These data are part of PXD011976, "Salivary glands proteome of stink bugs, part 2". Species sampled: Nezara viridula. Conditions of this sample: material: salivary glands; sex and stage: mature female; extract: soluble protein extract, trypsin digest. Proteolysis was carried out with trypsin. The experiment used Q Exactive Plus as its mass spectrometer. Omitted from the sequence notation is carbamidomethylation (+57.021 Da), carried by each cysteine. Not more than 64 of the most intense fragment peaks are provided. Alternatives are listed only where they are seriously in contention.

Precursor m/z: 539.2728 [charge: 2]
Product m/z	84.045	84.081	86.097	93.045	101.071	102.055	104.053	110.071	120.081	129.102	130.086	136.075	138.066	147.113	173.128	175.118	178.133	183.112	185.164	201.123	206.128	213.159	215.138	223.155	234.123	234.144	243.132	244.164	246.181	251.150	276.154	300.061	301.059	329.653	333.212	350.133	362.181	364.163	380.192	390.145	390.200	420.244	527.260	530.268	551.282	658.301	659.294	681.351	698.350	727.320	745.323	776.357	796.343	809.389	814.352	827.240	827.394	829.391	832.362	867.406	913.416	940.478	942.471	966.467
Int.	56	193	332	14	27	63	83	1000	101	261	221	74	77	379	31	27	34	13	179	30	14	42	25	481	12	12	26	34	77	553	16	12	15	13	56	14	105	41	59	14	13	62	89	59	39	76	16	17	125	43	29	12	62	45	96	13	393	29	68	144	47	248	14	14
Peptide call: HLEFMSSVK
P(correct): 0.99
Theoretical neutral mass: 1076.5325 Da; Error: -1.3 ppm; Share of listed intensity explained: 84%; Cleavages seen: 8 of 8; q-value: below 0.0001; Source protein: Kinesin light chain (NEZAVI_LOCUS10150, A0A9P0HFL3); Measured neutral mass: 1076.531 Da; Order not shown by the fragments: none
Peak assignments:
| m/z | ion |
|---|---|
| 110.071 | Imm-H |
| 251.150 | b2 |
| 223.155 | a2 |
| 827.394 | y7 |
| 147.113 | y1 |
| 86.097 | Imm-L/I |
| 129.102 | y1-H2O |
| 940.478 | y8 |
| 130.086 | y1-NH3 |
| 84.081 | Imm-K-NH3 |
| 698.350 | y6 |
| 362.181 | b3-H2O |
| 120.081 | Imm-F |
| 814.352 | b7-H2O |
| 527.260 | b4 |
| 104.053 | Imm-M |
| 246.181 | y2 |
| 658.301 | b5 |
| 832.362 | b7 |
| 102.055 | Imm-E |
| 420.244 | y4 |
| 530.268 | precursor-H2O^2 |
| 380.192 | b3 |
| 84.045 | Imm-E-H2O |
| 333.212 | y3 |
| 913.416 | b8-H2O |
| 809.389 | y7-H2O |
| 727.320 | b6-H2O |
| 364.163 | b6-H2O^2 |
| 551.282 | y5 |
| 243.132 | internal-LE |
| 215.138 | internal-LE-CO |
| 390.200 | internal-LEF |
| 329.653 | b5^2 |